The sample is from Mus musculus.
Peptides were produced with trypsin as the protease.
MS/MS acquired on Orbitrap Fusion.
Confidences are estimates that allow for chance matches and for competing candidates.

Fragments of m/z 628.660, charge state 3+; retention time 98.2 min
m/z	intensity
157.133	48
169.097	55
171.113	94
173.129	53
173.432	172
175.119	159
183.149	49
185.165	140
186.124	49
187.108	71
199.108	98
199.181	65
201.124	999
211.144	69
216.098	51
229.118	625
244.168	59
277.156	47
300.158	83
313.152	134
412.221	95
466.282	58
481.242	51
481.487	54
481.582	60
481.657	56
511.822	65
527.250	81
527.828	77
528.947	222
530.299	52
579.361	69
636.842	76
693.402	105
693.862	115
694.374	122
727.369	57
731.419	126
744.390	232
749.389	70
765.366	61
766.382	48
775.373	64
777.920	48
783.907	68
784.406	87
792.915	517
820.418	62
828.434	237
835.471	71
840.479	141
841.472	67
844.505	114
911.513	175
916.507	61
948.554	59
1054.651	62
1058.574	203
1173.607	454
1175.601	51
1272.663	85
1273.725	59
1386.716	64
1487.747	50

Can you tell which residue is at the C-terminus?
Arginine, i.e. R.

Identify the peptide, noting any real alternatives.
DLAPTNVDFAFNLYKR
Probability: 0.99

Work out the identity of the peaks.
{"169.097": "internal AP", "171.113": "internal PT-CO", "175.119": "y1+", "199.108": "internal PT", "201.124": "a2+", "216.098": "internal TN", "229.118": "b2+", "277.156": "internal LY", "300.158": "b3+", "313.152": "internal PTN", "412.221": "y6-NH3++", "466.282": "y3+", "527.250": "internal PTNVD", "528.947": "y13+++", "579.361": "y4+", "636.842": "y10++", "693.402": "y5+", "693.862": "y11++", "694.374": "y11++ iso1", "744.390": "y12++", "783.907": "y13-H2O++", "784.406": "y13-NH3++", "792.915": "y13++", "828.434": "y14++", "840.479": "y6+", "841.472": "y6+ iso1", "911.513": "y7+", "1058.574": "y8+", "1173.607": "y9+", "1272.663": "y10+", "1386.716": "y11+", "1487.747": "y12+"}